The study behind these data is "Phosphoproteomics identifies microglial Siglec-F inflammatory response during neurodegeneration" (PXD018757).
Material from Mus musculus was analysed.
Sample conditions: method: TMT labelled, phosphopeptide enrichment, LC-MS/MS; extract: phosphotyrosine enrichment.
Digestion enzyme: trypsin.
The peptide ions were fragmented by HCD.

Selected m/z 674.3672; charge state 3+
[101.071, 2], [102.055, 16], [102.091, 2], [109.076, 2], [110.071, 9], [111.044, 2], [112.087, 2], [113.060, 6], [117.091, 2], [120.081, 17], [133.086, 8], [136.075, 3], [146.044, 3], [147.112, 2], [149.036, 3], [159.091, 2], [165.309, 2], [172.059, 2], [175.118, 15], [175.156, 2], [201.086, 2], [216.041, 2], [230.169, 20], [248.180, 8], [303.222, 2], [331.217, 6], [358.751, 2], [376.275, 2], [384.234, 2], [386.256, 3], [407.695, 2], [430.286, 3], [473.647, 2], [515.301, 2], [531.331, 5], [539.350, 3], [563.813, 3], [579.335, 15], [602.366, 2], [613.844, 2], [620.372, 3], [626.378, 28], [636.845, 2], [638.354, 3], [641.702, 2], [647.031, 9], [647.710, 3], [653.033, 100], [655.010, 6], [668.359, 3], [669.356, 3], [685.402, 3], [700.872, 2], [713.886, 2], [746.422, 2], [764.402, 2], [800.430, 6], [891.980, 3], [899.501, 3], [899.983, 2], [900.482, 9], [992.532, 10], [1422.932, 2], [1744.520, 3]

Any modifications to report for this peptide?
Yes. Modification entry: a TMT 6/10/11-plex tag on the N-terminus, oxidation on M5, phosphorylation on Y9 and a TMT 6/10/11-plex tag on K12.

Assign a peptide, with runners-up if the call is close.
{"(tmt)-TVTAM(ox)DVVY(ph)ALK(tmt)R": 0.99}

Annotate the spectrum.
653.033: parent-CH4SO 3+, 230.169: cleaved tag, 579.335: y7 2+, 175.118: y1, 331.217: b1, 800.430: b6-CH4SO, 531.331: b3, 136.075: imm. Y, 685.402: b5-CH4SO, 668.359: parent-H2O 3+, 430.286: b2, 899.501: b7-CH4SO, 641.702: parent-H3PO4 3+, 358.751: y4 2+, 636.845: y8 2+, 602.366: b4, 112.087: imm. R-NH3, 216.041: imm. Y(ph), 303.222: a1

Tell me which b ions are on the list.
b1, b2, b3 and b4.

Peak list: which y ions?
y1, y4, y7 and y8.